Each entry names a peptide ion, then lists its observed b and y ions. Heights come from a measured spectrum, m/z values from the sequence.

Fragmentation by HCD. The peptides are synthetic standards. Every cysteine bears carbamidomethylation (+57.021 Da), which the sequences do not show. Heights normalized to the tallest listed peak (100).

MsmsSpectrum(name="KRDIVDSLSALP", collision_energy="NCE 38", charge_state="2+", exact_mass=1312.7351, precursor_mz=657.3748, peaks=[(1198.679, 8, "b11"), (1085.595, 41, "b10"), (1014.558, 10, "b9"), (927.526, 11, "b8"), (814.442, 18, "b7"), (727.410, 39, "b6"), (612.383, 11, "b5"), (543.301, 11, "b10(2+)"), (513.314, 3, "b4"), (507.783, 13, "b9(2+)"), (464.267, 10, "b8(2+)"), (407.725, 12, "b7(2+)"), (400.230, 6, "b3"), (364.208, 6, "b6(2+)"), (285.203, 3, "b2"), (229.155, 18, "y2"), (116.071, 100, "y1")])

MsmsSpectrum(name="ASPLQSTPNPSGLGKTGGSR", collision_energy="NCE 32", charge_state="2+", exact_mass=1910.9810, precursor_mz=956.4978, peaks=[(1543.782, 8, "y16"), (1415.724, 27, "y15"), (1328.692, 13, "y14"), (1227.644, 100, "y13"), (1130.591, 6, "y12"), (1016.548, 28, "y11"), (920.979, 3, "y19(2+)"), (919.496, 3, "y10"), (877.463, 34, "y18(2+)"), (869.442, 5, "b19(2+)"), (832.464, 5, "y9"), (772.395, 8, "y16(2+)"), (708.365, 2, "y15(2+)"), (685.352, 4, "b7"), (664.849, 4, "y14(2+)"), (662.358, 8, "y7"), (614.326, 9, "y13(2+)"), (605.337, 2, "y6"), (584.304, 3, "b6"), (508.778, 3, "y11(2+)"), (497.272, 8, "b5"), (477.242, 7, "y5"), (376.194, 4, "y4"), (369.213, 8, "b4"), (256.129, 4, "b3")])

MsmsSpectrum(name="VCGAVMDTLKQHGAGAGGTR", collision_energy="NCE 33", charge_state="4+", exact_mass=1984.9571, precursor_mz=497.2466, peaks=[(1039.539, 15, "y11"), (911.444, 41, "y10"), (863.936, 9, "y18(2+)"), (835.426, 14, "y17(2+)"), (799.907, 30, "y16(2+)"), (783.386, 61, "y9"), (750.373, 100, "y15(2+)"), (684.853, 78, "y14(2+)"), (646.327, 88, "y8"), (629.637, 12, "y19(3+)"), (627.339, 40, "y13(2+)"), (602.297, 4, "b11(2+)"), (589.305, 29, "y7"), (576.815, 20, "y12(2+)"), (576.293, 15, "y18(3+)"), (557.286, 4, "y17(3+)"), (538.267, 5, "b10(2+)"), (533.607, 16, "y16(3+)"), (520.273, 34, "y11(2+)"), (518.268, 47, "y6"), (500.584, 21, "y15(3+)"), (487.233, 4, "b5"), (461.247, 10, "y5"), (456.226, 5, "y10(2+)"), (418.562, 3, "y13(3+)"), (392.196, 22, "y9(2+)"), (390.210, 24, "y4"), (388.165, 19, "b4"), (333.188, 5, "y3"), (317.128, 3, "b3"), (260.106, 22, "b2"), (175.119, 17, "y1")])

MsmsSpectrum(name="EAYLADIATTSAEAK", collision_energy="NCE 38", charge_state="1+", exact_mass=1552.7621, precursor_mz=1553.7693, peaks=[(663.298, 38, "b6"), (606.309, 20, "y6"), (505.262, 24, "y5"), (477.234, 24, "b4"), (418.230, 18, "y4"), (364.150, 91, "b3"), (347.193, 17, "y3"), (218.150, 34, "y2"), (201.087, 100, "b2"), (147.113, 14, "y1")])

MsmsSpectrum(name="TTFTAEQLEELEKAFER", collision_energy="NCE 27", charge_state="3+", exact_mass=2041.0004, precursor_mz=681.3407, peaks=[(1263.658, 2, "y10"), (1150.574, 3, "y9"), (1021.531, 3, "y8"), (970.984, 4, "y16(2+)"), (920.460, 100, "y15(2+)"), (846.926, 60, "y14(2+)"), (796.402, 46, "y13(2+)"), (779.405, 3, "y6"), (760.883, 26, "y12(2+)"), (696.362, 9, "y11(2+)"), (650.362, 3, "y5"), (632.333, 7, "y10(2+)"), (575.791, 3, "y9(2+)"), (522.256, 3, "b5"), (511.269, 2, "y8(2+)"), (451.219, 4, "b4"), (446.748, 1, "y7(2+)"), (350.171, 2, "b3"), (203.103, 27, "b2"), (175.119, 3, "y1")])

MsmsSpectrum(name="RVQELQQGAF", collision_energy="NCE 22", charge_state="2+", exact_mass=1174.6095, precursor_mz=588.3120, peaks=[(1010.538, 36, "b9"), (939.501, 33, "b8"), (882.479, 47, "b7"), (754.421, 49, "b6"), (663.346, 5, "y6"), (626.362, 30, "b5"), (550.262, 11, "y5"), (513.278, 9, "b4"), (505.773, 100, "b9(2+)"), (470.254, 92, "b8(2+)"), (441.743, 13, "b7(2+)"), (422.203, 26, "y4"), (384.235, 7, "b3"), (377.714, 3, "b6(2+)"), (294.145, 17, "y3"), (256.177, 3, "b2"), (237.123, 21, "y2"), (166.086, 51, "y1")])

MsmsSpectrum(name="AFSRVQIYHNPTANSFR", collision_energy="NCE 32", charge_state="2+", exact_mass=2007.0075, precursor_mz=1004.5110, peaks=[(1833.903, 9, "b16"), (1599.803, 4, "b14"), (1546.776, 17, "y13"), (1485.760, 4, "b13"), (1447.708, 20, "y12"), (1319.649, 23, "y11"), (1216.622, 54, "b10"), (1206.565, 41, "y10"), (1102.579, 31, "b9"), (1043.502, 40, "y9"), (968.992, 4, "y16(2+)"), (965.520, 29, "b8"), (917.455, 20, "b16(2+)"), (906.443, 44, "y8"), (895.458, 16, "y15(2+)"), (851.942, 10, "y14(2+)"), (843.921, 19, "b15(2+)"), (802.457, 21, "b7"), (800.405, 19, "b14(2+)"), (792.400, 71, "y7"), (773.892, 9, "y13(2+)"), (743.383, 10, "b13(2+)"), (724.357, 4, "y12(2+)"), (707.865, 11, "b12(2+)"), (695.347, 6, "y6"), (689.373, 14, "b6"), (660.328, 4, "y11(2+)"), (657.341, 6, "b11(2+)"), (608.815, 30, "b10(2+)"), (594.299, 13, "y5"), (561.314, 11, "b5"), (551.793, 7, "b9(2+)"), (523.262, 11, "y4"), (462.246, 40, "b4"), (409.219, 13, "y3"), (322.187, 14, "y2"), (306.145, 6, "b3"), (219.113, 11, "b2"), (175.119, 100, "y1")])

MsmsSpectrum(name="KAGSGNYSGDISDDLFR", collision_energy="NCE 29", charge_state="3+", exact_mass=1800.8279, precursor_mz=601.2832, peaks=[(1124.522, 5, "y10"), (1050.485, 5, "b11"), (1037.490, 18, "y9"), (980.468, 6, "y8"), (937.401, 61, "b10"), (865.441, 14, "y7"), (822.374, 5, "b9"), (765.353, 6, "b8"), (752.357, 100, "y6"), (678.321, 19, "b7"), (665.325, 30, "y5"), (550.298, 18, "y4"), (515.257, 13, "b6"), (469.204, 7, "b10(2+)"), (435.271, 11, "y3"), (433.224, 2, "y7(2+)"), (383.180, 2, "b8(2+)"), (376.682, 2, "y6(2+)"), (322.187, 6, "y2"), (175.119, 5, "y1")])

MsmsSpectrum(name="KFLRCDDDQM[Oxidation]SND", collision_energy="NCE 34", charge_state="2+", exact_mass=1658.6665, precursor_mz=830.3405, peaks=[(1325.561, 9, "b10"), (1178.526, 50, "b9"), (1050.467, 100, "b8"), (935.440, 49, "b7"), (820.413, 37, "b6"), (763.822, 21, "b12(2+)"), (706.800, 20, "b11(2+)"), (705.386, 6, "b5"), (663.284, 45, "b10(2+)"), (610.214, 5, "y5"), (589.767, 76, "b9(2+)"), (545.356, 17, "b4"), (525.737, 73, "b8(2+)"), (482.155, 15, "y4"), (468.224, 6, "b7(2+)"), (410.710, 4, "b6(2+)"), (389.255, 7, "b3"), (335.120, 16, "y3"), (276.171, 9, "b2"), (248.088, 33, "y2"), (134.045, 3, "y1")])

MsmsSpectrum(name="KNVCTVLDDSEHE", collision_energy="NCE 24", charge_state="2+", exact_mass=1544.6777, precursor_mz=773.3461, peaks=[(1417.590, 13, "y12"), (1303.547, 14, "y11"), (1261.573, 26, "b11"), (1204.479, 24, "y10"), (1044.448, 26, "y9"), (943.400, 14, "y8"), (930.471, 24, "b8"), (844.332, 44, "y7"), (815.444, 13, "b7"), (731.248, 35, "y6"), (702.360, 30, "b6"), (699.820, 100, "b12(2+)"), (616.221, 28, "y5"), (502.244, 12, "b4"), (501.194, 26, "y4"), (342.214, 22, "b3"), (285.119, 73, "y2"), (243.145, 16, "b2")])

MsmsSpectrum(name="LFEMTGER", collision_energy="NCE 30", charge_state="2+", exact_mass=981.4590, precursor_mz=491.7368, peaks=[(869.382, 35, "y7"), (722.314, 100, "y6"), (593.271, 39, "y5"), (462.231, 16, "y4"), (435.195, 2, "y7(2+)"), (390.202, 5, "b3"), (361.183, 9, "y3"), (261.160, 22, "b2"), (175.119, 7, "y1")])

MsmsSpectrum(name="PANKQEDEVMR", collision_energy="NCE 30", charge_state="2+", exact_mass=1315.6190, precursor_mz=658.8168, peaks=[(1148.536, 21, "y9"), (1034.494, 29, "y8"), (906.399, 100, "y7"), (778.340, 44, "y6"), (649.297, 24, "y5"), (610.290, 51, "y10(2+)"), (574.772, 40, "y9(2+)"), (534.270, 28, "y4"), (517.750, 32, "y8(2+)"), (411.235, 30, "b4"), (283.140, 29, "b3"), (175.119, 19, "y1"), (169.097, 31, "b2")])

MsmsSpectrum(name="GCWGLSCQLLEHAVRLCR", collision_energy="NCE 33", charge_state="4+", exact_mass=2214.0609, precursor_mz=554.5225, peaks=[(906.472, 55, "y15(2+)"), (877.961, 19, "y14(2+)"), (821.419, 100, "y13(2+)"), (777.903, 46, "y12(2+)"), (774.440, 3, "y6"), (697.888, 70, "y11(2+)"), (633.859, 75, "y10(2+)"), (604.650, 14, "y15(3+)"), (604.335, 3, "y4"), (585.643, 8, "y14(3+)"), (577.317, 81, "y9(2+)"), (547.949, 19, "y13(3+)"), (520.775, 32, "y8(2+)"), (518.938, 14, "y12(3+)"), (456.253, 33, "y7(2+)"), (448.234, 3, "y3"), (422.908, 2, "y10(3+)"), (404.139, 3, "b3"), (387.724, 3, "y6(2+)"), (385.213, 2, "y9(3+)"), (218.059, 53, "b2"), (175.119, 17, "y1")])

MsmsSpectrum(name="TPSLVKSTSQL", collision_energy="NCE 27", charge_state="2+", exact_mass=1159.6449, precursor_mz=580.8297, peaks=[(1059.604, 5, "y10"), (1029.557, 14, "b10"), (962.552, 65, "y9"), (901.499, 17, "b9"), (875.520, 19, "y8"), (814.467, 8, "b8"), (762.436, 55, "y7"), (713.419, 5, "b7"), (663.367, 33, "y6"), (626.387, 4, "b6"), (535.272, 4, "y5"), (530.306, 100, "y10(2+)"), (515.282, 36, "b10(2+)"), (498.292, 25, "b5"), (481.779, 4, "y9(2+)"), (451.253, 3, "b9(2+)"), (399.224, 21, "b4"), (347.193, 6, "y3"), (286.140, 14, "b3"), (260.160, 13, "y2"), (199.108, 47, "b2"), (132.102, 15, "y1")])